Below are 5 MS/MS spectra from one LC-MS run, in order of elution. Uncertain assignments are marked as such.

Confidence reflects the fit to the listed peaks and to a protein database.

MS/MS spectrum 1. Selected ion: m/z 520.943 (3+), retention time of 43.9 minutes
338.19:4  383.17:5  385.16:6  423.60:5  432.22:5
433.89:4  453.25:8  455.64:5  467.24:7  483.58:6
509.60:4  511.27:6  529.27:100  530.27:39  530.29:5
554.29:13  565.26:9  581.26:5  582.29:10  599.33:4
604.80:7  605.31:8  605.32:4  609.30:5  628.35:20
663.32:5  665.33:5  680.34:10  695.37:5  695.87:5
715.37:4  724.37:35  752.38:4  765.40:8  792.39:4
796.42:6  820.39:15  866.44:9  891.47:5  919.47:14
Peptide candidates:
1. IGS[Dehydrated]LDNITHVPGGGNK	likely, 75%
2. IGSLD[Dehydrated]NITHVPGGGNK	unlikely, 15%
Same sequence; the site is what is uncertain.
Identified fragments, assuming the first: 432.22 is y5+; 529.27 is y6+ +P; 628.35 is y7+ +V; 765.40 is y8+ +H; 866.44 is y9+ +T; 604.80 is y12++ +DNI; 695.87 is y14++ +S[Dehydrated]L; 724.37 is y15++ +G; 582.29 is b6+; 695.37 is b7+ +I; 796.42 is b8+ +T; 467.24 is b9++ +H; 715.37 is y15-H2O++; 565.26 is b6-NH3+; 554.29 is a6+; 383.17 is int PGGGN

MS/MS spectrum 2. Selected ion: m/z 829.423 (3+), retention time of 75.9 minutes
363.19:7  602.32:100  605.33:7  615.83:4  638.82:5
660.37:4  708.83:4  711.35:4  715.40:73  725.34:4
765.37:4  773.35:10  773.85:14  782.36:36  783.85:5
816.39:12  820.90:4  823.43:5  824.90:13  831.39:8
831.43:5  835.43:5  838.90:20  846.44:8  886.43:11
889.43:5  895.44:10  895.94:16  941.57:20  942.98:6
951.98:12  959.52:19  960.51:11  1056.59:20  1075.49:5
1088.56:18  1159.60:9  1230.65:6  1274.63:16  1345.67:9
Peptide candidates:
1. AKPYEGSILEAD[Dehydrated]C[Propionamide]DILIPAASEK	unlikely, 35%
Identified fragments: 363.19 is y3+ +SEK; 602.32 is y6+ +PAA; 715.40 is y7+ +I; 941.57 is y9+ +IL; 1056.59 is y10+ +D; 1230.65 is y11+ +C[Propionamide]; 615.83 is y11++; 846.44 is b8+; 959.52 is b9+ +L; 1088.56 is b10+ +E; 1159.60 is b11+ +A; 773.35 is b14++ +D[Dehydrated]C[Propionamide]D; 886.43 is b16++ +IL; 942.98 is b17++ +I; 820.90 is b15-H2O++; 823.43 is precursor-H2O+++; 773.85 is b14++ M+1

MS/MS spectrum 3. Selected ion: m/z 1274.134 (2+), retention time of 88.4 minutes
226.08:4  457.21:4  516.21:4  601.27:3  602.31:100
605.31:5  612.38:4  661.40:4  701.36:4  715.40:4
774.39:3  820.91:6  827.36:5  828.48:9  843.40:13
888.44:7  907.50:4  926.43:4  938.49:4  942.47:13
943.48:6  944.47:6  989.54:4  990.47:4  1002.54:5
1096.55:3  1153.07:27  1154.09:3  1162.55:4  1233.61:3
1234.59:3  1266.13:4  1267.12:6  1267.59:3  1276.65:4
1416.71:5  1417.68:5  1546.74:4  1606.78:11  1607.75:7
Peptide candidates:
1. [Carbamyl]-AKPYEGSILEADC[Propionamide]DILIPAASEK	unlikely, 35%
Identified fragments: 602.31 is y6+; 715.40 is y7+ +I; 828.48 is y8+ +L; 1416.71 is y13+; 1153.07 is y21++; 1002.54 is b9+; 820.91 is y15-H2O++

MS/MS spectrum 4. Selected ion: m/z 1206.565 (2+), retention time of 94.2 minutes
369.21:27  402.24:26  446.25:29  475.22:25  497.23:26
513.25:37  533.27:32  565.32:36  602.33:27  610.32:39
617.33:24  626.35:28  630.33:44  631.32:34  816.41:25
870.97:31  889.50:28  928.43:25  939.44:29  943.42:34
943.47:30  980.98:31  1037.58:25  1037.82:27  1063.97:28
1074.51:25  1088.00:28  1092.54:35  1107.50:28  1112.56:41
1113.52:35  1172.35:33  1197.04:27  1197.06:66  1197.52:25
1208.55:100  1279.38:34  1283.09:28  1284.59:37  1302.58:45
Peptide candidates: none found

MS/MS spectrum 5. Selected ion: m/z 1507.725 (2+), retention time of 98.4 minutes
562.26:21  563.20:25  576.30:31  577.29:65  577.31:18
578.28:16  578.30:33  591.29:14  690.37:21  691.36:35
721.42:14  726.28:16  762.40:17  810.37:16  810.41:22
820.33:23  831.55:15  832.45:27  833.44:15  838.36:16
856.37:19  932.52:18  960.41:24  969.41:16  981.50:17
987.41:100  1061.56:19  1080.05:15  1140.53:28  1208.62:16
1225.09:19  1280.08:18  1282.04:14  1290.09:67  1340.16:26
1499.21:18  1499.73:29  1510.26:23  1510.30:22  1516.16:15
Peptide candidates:
1. SYSSSSGSLMPSLENLDLSQVAAISN[Deamidated]DLK	unlikely, 30%
Identified fragments: 577.29 is y5+; 690.37 is y6+ +I; 832.45 is y8+ +AA; 1080.05 is y20++; 1208.62 is y23++ +GSL; 856.37 is b9+; 987.41 is b10+ +M; 838.36 is b9-H2O+; 969.41 is b10-H2O+; 1499.21 is precursor-NH3++

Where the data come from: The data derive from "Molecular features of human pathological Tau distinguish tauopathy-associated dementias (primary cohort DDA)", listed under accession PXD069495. Species: Homo sapiens. Sample details: material: cerebral cortex; clinical group: chronic traumatic encephalopathy; extract: sarkosyl-insoluble fraction. Digestion protease: trypsin. Instrument for these spectra: timsTOF Pro.